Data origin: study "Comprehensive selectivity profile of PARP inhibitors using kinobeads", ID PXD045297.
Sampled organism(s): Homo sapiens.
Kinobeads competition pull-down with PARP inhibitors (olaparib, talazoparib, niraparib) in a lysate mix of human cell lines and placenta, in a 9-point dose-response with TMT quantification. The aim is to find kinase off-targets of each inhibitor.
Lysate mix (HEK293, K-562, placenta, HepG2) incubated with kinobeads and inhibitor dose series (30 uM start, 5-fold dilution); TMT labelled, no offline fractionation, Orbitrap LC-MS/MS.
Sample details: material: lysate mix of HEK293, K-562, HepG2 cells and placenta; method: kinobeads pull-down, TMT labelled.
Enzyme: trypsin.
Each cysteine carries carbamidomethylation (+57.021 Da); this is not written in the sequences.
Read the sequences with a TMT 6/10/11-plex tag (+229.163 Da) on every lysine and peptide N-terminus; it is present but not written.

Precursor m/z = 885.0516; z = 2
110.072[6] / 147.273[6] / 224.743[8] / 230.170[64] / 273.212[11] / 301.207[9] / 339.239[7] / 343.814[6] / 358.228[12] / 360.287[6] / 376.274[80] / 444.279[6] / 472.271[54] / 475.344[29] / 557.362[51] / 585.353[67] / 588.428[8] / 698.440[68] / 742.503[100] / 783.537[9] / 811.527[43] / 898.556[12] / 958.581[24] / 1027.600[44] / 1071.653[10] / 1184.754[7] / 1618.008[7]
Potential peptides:
  AGNILLSEPGLVK (0.99)
Mods: only the fixed ones
Theoretical neutral mass: 1768.0864 Da
Precursor mass error: +1.3 ppm
Explained intensity: 93%
Backbone bonds with an ion: 11 of 12
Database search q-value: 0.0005
Protein: Serine/threonine-protein kinase TAO2 (TAOK2, Q9UL54)
Residues: 154-166
Organism: Homo sapiens
Precursor neutral mass: 1768.089 Da
Ion assignments:
742.503 → y5
376.274 → y1
698.440 → b5
585.353 → b4
230.170 → cleaved tag
472.271 → b3
557.362 → a4
1027.600 → b8
811.527 → b6
475.344 → y2
958.581 → y7
898.556 → b7
358.228 → b2
273.212 → a1
1071.653 → y8
301.207 → b1
588.428 → y3
1184.754 → y9
444.279 → a3